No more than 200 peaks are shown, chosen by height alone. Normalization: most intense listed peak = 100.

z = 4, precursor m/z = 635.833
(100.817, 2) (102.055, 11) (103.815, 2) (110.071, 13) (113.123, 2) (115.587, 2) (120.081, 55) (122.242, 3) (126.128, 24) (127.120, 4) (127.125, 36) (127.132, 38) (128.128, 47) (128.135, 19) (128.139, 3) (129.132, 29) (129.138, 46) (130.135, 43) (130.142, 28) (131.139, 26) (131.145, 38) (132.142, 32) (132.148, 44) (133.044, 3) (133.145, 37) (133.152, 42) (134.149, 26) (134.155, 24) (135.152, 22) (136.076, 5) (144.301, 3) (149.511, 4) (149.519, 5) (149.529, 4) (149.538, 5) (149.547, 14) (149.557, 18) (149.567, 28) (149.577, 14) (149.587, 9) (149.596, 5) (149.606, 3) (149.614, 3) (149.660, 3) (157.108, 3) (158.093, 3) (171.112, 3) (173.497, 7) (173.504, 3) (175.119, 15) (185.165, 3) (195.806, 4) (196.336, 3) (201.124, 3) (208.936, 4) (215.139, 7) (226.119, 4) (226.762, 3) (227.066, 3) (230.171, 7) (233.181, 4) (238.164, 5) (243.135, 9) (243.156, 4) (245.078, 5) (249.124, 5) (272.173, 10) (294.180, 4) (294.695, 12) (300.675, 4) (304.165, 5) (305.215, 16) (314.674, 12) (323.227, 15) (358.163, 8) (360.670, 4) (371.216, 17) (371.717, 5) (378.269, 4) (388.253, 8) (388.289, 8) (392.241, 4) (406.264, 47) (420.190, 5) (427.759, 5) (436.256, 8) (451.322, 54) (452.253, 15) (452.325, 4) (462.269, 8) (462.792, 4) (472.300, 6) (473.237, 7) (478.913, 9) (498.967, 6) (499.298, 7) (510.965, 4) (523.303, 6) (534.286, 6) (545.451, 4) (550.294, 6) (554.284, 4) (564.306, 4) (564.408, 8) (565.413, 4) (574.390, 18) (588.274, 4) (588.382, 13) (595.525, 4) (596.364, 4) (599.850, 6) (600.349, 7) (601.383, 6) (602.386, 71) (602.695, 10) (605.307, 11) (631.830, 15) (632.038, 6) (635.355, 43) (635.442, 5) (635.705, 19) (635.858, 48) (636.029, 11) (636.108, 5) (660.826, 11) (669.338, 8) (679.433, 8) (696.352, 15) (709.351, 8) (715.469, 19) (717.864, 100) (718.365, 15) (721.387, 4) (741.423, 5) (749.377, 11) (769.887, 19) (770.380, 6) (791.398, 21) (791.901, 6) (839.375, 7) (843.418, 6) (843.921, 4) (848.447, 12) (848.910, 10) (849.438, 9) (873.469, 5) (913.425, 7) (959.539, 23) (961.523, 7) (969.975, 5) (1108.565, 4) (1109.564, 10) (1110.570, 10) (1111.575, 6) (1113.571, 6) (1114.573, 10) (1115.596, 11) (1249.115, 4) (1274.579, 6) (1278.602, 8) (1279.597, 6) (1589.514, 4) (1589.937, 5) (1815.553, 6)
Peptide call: [TMTpro]-TPVLEDFPQNDDEK[TMTpro]ER
Match confidence: almost certain, 99%
PTMs: a TMTpro tag on the N-terminus and a TMTpro tag on K14; Elemental formula: C98[13C]14H176N24[15N]4O38; Calculated mass: 2539.3051 Da; Matched intensity: 55%; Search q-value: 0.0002; Neutral mass: 2539.303 Da
Labelled peaks:
mz,ion
102.055,Imm-E
120.081,Imm-F
126.128,tag reporter
127.120,tag reporter
127.125,tag reporter
127.132,tag reporter
128.128,tag reporter
128.135,tag reporter
128.139,tag reporter
129.132,tag reporter
129.138,tag reporter
130.135,tag reporter
130.142,tag reporter
131.139,tag reporter
131.145,tag reporter
132.142,tag reporter
132.148,tag reporter
133.145,tag reporter
133.152,tag reporter
134.149,tag reporter
134.155,tag reporter
135.152,tag reporter
157.108,y1-H2O
158.093,y1-NH3
175.119,y1
304.165,y2
305.215,intact tag
358.163,int. LED
378.269,a1
406.264,b1
478.913,y9^3
554.284,int. PVLED
574.390,a3
602.386,b3
605.307,y7^2
660.826,y8-NH3^2
669.338,y8^2
709.351,y9-NH3^2
715.469,b4
717.864,y9^2
718.365,y9^2 M+1
791.398,y10^2
791.901,y10^2 M+1
848.910,y11^2
913.425,y12^2
959.539,b6
969.975,y13^2
1110.570,b14-NH3^2

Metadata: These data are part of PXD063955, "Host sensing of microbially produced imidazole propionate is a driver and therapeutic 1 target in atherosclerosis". Taxon: Mus musculus. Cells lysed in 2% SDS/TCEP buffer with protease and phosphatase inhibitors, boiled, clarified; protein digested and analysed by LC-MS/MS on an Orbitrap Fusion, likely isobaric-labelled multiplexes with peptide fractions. Enzyme used for proteolysis: trypsin. The fragmentation method was HCD, and the measurements were made on Orbitrap Fusion.